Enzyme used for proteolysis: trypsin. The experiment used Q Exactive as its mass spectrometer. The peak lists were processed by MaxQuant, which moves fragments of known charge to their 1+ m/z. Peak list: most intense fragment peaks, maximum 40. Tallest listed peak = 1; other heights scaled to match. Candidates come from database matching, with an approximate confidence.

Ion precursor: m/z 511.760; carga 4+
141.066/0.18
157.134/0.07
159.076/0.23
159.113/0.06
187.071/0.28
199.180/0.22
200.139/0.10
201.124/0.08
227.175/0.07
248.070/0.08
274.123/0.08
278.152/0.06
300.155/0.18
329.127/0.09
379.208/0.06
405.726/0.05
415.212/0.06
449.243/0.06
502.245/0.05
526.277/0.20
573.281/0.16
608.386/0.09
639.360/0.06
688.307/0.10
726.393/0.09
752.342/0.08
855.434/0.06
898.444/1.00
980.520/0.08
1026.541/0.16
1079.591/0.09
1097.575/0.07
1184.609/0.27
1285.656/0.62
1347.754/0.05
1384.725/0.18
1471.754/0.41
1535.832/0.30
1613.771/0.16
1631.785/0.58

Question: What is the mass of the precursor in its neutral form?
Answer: The m/z less the proton mass (1.00728), all multiplied by 4, is 2043.011 Da.

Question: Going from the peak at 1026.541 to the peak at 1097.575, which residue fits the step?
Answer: Observed 71.034, residue mass 71.037, matched to alanine (A).

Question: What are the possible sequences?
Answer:
1. GEIIC[+57.0215]SVTSAKPLDASHMK	99%

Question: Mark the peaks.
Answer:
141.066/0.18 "unknown"
157.134/0.07 "unknown"
159.076/0.23 "a(2)"
159.113/0.06 "unknown"
187.071/0.28 "b(2)"
199.180/0.22 "internal-II-CO"
200.139/0.10 "internal-AK"
201.124/0.08 "internal-VT"
227.175/0.07 "internal-II"
248.070/0.08 "internal-C[+57.0215]S"
274.123/0.08 "internal-IC[+57.0215]"
278.152/0.06 "y(2)"
300.155/0.18 "b(3)"
329.127/0.09 "unknown"
379.208/0.06 "unknown"
405.726/0.05 "unknown"
415.212/0.06 "y(3)"
449.243/0.06 "unknown"
502.245/0.05 "y(4)"
526.277/0.20 "unknown"
573.281/0.16 "unknown"
608.386/0.09 "unknown"
639.360/0.06 "unknown"
688.307/0.10 "y(6)"
726.393/0.09 "unknown"
752.342/0.08 "unknown"
855.434/0.06 "unknown"
898.444/1.00 "y(8)"
980.520/0.08 "unknown"
1026.541/0.16 "y(9)"
1079.591/0.09 "unknown"
1097.575/0.07 "y(10)"
1184.609/0.27 "y(11)"
1285.656/0.62 "y(12)"
1347.754/0.05 "unknown"
1384.725/0.18 "y(13)"
1471.754/0.41 "b(14)"
1535.832/0.30 "unknown"
1613.771/0.16 "y(15)-H2O"
1631.785/0.58 "y(15)"

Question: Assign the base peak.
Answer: m/z 898.444 is identified as y(8), representing the last 8 residues (PLDASHMK), charge 1+.